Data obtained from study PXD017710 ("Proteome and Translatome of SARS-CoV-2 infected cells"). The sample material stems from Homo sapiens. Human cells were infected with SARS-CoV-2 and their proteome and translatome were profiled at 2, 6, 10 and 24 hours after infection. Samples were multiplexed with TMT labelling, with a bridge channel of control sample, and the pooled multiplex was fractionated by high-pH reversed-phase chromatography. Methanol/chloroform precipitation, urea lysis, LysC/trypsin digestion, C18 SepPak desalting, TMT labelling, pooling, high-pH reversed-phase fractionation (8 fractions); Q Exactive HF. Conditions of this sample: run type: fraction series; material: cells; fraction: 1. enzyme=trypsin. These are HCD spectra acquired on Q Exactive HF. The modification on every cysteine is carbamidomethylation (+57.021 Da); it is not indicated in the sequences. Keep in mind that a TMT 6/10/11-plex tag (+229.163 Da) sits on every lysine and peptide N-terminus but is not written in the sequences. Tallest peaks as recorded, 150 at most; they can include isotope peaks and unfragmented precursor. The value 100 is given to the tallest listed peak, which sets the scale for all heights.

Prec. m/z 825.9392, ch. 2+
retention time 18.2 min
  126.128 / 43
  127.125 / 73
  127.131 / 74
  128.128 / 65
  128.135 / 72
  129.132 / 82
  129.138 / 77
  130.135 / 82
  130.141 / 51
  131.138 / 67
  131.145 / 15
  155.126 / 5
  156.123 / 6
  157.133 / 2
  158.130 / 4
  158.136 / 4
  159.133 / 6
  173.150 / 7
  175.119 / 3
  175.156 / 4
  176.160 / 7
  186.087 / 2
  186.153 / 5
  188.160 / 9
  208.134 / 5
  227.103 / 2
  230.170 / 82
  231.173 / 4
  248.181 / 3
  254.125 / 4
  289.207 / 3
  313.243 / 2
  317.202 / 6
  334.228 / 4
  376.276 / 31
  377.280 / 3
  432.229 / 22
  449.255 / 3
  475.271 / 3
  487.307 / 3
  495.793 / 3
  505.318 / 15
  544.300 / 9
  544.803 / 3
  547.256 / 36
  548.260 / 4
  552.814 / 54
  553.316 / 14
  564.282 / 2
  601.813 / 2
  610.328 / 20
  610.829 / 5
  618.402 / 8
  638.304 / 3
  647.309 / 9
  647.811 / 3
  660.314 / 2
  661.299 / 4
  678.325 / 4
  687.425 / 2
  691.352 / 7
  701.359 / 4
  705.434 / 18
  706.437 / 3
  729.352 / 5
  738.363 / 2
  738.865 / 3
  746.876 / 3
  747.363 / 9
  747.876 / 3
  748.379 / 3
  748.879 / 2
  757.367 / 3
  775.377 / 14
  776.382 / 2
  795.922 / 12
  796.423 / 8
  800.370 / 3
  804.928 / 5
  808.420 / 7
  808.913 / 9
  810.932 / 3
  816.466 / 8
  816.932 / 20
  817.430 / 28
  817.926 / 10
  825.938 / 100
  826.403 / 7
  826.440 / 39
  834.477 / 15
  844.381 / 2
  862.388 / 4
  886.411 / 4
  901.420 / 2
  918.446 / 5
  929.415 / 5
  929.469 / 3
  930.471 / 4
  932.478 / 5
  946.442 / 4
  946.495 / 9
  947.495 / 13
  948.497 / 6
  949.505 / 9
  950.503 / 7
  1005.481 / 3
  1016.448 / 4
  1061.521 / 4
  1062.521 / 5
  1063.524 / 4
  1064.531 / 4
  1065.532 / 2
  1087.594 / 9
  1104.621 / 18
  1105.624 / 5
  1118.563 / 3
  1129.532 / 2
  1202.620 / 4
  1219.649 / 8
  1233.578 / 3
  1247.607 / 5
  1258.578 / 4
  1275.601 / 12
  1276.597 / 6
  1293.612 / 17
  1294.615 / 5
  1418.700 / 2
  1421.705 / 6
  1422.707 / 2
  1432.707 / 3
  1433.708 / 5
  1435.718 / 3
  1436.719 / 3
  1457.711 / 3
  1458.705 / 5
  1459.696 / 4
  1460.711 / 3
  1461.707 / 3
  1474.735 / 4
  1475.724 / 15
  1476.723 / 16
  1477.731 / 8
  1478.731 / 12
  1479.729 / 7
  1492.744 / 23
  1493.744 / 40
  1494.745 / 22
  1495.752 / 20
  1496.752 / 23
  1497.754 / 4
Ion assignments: y1 376.276 | y2 505.318 | y3 618.402 | y4 705.434 | y5 834.477 | y6^2+ 495.793 | y7 1104.621 | y7^2+ 552.814 | y8 1219.649 | y8^2+ 610.328 | b1 317.202 | b2 432.229 | b3 547.256 | b4 661.299 | b6 946.442 | b9 1275.601 | b9^2+ 638.304 | y2-H2O 487.307 | y4-H2O 687.425 | y5-H2O 816.466 | y7-NH3 1087.594 | y7-NH3^2+ 544.300 | y8-NH3 1202.620 | y8-NH3^2+ 601.813 | b5-NH3 800.370 | b6-NH3 929.415 | b7-NH3 1016.448 | b8-NH3 1129.532 | b9-NH3 1258.578 | a1 289.207 | a6 918.446 | a9 1247.607 | prec-H2O^2+ 816.932 | prec-NH3^2+ 817.430 | prec^2+ 825.938 | cleaved tag 230.170 | tag reporter 126.128 | tag reporter 127.125 | tag reporter 127.131 | tag reporter 128.128 | tag reporter 128.135 | tag reporter 129.132 | tag reporter 129.138 | tag reporter 130.135 | tag reporter 130.141 | tag reporter 131.138 | tag reporter 131.145 | cleaved tag M+1 231.173 | y1 M+1 377.280 | y7-NH3^2+ M+1 544.803 | b3 M+1 548.260 | y7^2+ M+1 553.316 | y8^2+ M+1 610.829 | y4 M+1 706.437 | prec-NH3^2+ M+1 817.926 | prec^2+ M+1 826.440 | y7 M+1 1105.624 | b9 M+1 1276.597
Putative peptide: SDDNRESLEK
Match confidence: almost certain, 99%
Other possibilities: none
Modified residues: only the fixed ones; Formula: C62[13C]8H117N17[15N]2O26; Theoretical neutral mass: 1649.8626 Da; Bond coverage: 9 of 9; Protein: UMP-CMP kinase (CMPK1, P30085); Order not shown by the fragments: none